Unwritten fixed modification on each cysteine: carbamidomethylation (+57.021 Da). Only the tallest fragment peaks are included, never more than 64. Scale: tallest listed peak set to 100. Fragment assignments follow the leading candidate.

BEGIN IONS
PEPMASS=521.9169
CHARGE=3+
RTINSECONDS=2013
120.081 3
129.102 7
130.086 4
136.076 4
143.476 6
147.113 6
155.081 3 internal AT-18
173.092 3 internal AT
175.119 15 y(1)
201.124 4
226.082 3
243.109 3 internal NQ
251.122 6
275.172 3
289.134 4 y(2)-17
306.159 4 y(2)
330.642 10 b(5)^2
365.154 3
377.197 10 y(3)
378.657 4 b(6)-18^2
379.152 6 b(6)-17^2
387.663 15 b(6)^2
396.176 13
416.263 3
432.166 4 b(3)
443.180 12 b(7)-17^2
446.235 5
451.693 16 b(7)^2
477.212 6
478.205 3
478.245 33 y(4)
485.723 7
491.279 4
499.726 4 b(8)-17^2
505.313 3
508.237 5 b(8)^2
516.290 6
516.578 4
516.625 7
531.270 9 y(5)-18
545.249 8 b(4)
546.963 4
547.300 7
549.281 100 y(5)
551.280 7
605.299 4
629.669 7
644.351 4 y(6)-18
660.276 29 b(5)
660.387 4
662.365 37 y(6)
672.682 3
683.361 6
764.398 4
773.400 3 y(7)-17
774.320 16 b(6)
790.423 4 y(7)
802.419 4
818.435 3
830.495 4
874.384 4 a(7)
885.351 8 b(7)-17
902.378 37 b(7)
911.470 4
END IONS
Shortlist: {"CRDLN(deam)NQLATAMR": "99%"}
Molecular formula: C61H106N22O22S2
Monoisotopic mass: 1562.7293 Da
Explained intensity: 71%
Bond coverage: 10 of 12
Source protein: Mitotic chromosome and X-chromosome-associated protein mix-1 (mix-1, Q09591)
Protein's organism: Caenorhabditis elegans

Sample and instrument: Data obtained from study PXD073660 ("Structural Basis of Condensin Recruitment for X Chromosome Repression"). The sample under study is from Caenorhabditis elegans. Recorded for this sample: treatment: BS3 cross-linking; dose: 0.5 mM BS3; extract: in-gel trypsin digest of cross-linked bands. enzyme=trypsin. Data acquired on Orbitrap Ascend.